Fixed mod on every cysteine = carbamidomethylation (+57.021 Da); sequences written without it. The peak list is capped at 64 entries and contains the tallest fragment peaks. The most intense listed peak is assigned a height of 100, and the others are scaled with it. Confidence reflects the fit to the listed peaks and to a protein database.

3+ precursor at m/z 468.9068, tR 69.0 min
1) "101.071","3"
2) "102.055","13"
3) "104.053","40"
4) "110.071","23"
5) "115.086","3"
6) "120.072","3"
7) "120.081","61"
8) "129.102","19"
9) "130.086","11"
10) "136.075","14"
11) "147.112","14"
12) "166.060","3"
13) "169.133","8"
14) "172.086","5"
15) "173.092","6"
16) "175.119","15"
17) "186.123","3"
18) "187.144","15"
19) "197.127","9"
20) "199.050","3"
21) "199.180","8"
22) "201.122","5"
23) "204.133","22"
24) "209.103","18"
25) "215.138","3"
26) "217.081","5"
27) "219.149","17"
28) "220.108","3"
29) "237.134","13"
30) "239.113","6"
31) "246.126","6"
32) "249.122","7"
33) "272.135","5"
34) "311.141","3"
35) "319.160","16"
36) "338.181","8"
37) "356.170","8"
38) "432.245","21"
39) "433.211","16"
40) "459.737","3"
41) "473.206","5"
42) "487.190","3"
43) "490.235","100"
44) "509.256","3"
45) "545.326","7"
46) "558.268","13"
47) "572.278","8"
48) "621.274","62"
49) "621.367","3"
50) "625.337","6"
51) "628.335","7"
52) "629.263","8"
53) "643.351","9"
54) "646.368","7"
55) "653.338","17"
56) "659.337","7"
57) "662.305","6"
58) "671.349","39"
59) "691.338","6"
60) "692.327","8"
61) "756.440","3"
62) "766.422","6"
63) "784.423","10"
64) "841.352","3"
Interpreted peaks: y1+ 175.119, y4+ 433.211, y5+ 490.235, y6+ 621.274, y6++ 311.141, b2+ 237.134, b3+ 338.181, b5+ 558.268, b6+ 671.349, y2-NH3+ 272.135, y5-NH3+ 473.206, b6-H2O+ 653.338, b7-H2O+ 766.422, a6+ 643.351, internal HT 239.113, imm. M 104.053, imm. H 110.071, imm. Y 136.075
Best candidate: VHTYGLIMGGSNR [99%]
Modifications: none; Monoisotopic mass: 1403.6980 Da; Mass error: +0.4 ppm; Explained intensity: 49%; Backbone bonds with an ion: 8 of 12; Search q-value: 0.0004; Protein: ATP-dependent RNA helicase DDX18 (Ddx18, Q8K363); Location: 269-281; Species: Mus musculus; Specificity: one end was not made by the enzyme

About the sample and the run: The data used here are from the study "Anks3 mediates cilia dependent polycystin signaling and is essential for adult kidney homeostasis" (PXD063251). Biological source: Mus musculus. Sample conditions: strain: Pkd1 flox/flox; Pax8rtTA; TetOCre; material: primary kidney cell culture; extract: anti-Anks3 immunoprecipitate, 75 kDa gel band. The proteins had been digested by trypsin. Mass spectrometer used: Q Exactive Plus.